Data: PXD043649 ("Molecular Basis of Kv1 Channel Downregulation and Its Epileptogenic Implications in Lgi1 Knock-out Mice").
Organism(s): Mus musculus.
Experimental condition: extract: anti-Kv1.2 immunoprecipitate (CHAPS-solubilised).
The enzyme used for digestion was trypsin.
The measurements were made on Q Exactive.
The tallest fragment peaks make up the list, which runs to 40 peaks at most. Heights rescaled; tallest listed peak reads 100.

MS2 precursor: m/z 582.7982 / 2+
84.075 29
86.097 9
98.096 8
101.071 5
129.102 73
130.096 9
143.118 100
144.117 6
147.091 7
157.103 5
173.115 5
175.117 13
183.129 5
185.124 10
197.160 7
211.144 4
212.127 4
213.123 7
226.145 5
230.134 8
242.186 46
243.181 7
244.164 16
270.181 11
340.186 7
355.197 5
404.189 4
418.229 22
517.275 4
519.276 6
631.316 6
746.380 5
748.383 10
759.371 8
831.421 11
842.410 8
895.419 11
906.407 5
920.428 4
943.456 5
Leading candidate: (+57.02)-IVM(+15.99)TQTPSSK
Certainty: about even
Precursor neutral mass: 1163.582 Da
Fragment assignments: 418.229 is y4, 519.276 is y5, 748.383 is y7, 895.419 is y8, 270.181 is b2, 129.102 is y1-H2O, 831.421 is y8-CH4SO, 143.118 is a1, 242.186 is a2, 86.097 is L/I immonium, 101.071 is Q immonium